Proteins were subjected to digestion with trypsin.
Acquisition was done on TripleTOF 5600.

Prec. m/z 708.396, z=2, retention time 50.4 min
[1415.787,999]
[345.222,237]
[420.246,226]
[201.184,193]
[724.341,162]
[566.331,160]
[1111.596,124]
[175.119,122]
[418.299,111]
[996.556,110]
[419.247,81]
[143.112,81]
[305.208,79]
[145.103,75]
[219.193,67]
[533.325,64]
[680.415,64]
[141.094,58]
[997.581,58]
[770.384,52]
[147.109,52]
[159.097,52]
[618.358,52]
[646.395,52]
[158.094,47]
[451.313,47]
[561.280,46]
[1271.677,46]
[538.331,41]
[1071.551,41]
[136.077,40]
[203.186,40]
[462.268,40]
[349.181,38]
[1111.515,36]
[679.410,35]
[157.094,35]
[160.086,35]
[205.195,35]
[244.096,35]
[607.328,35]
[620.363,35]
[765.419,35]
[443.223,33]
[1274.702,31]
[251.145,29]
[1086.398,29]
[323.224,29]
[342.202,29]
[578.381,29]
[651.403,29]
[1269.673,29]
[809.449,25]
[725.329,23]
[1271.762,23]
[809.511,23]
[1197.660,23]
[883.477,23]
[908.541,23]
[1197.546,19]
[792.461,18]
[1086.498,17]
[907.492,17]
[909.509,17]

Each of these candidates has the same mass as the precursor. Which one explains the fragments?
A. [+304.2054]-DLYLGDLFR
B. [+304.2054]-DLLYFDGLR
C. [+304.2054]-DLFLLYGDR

[+304.2054]-DLLYFDGLR, labeled B. The b and y ions that match come to 6 for A, 10 for B and 5 for C.

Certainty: firm
Ions assigned: precursor (1415.787), y3 (345.222), b1 (420.246), y1 (175.119), y8 (996.556), b2 (533.325), y6 (770.384), b3 (646.395), y1-17 (158.094), b6 (1071.551), imm Y (136.077), y5 (607.328), y4-17 (443.223), y7 (883.477)